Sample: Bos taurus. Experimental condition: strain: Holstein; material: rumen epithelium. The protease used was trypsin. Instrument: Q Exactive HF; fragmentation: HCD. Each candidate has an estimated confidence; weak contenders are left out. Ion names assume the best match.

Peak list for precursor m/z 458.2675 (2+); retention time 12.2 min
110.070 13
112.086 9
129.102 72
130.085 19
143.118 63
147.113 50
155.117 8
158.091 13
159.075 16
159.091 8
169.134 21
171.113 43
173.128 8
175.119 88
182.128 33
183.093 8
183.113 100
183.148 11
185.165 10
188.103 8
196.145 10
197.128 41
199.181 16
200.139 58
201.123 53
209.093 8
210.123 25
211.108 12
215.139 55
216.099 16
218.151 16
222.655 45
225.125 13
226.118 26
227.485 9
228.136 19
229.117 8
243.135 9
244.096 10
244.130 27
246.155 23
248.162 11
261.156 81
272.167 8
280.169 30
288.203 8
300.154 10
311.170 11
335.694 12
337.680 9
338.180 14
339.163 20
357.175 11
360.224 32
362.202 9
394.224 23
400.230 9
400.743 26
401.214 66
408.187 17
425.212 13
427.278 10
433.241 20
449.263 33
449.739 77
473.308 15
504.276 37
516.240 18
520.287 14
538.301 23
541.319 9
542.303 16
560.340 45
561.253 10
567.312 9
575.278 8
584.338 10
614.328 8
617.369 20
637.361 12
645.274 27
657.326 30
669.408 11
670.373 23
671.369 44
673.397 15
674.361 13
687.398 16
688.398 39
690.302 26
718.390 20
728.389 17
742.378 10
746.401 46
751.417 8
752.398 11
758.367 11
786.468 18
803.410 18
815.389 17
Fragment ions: 129.102: y1-H2O, 130.085: y1-NH3, 147.113: y1, 200.139: a2, 210.123: b2-H2O, 211.108: b2-NH3, 228.136: b2, 244.130: y2-NH3, 261.156: y2, 335.694: y6-H2O++, 338.180: b3-H2O, 339.163: b3-NH3, 360.224: y3, 425.212: b4-H2O, 449.263: p-H2O++, 473.308: y4, 538.301: b5-H2O, 560.340: y5, 637.361: b6-H2O, 671.369: y6-NH3, 688.398: y6, 751.417: b7-H2O, 752.398: b7-NH3
Possible peptides:
  QVQSLVNK: very strong
Elemental formula: C39H70N12O13 | Monoisotopic mass: 914.5185 Da | Mass error: +2.1 ppm | Share of listed intensity explained: 29% | Bonds covered: 6 of 7 | Stretches of unproven order: Q1-V2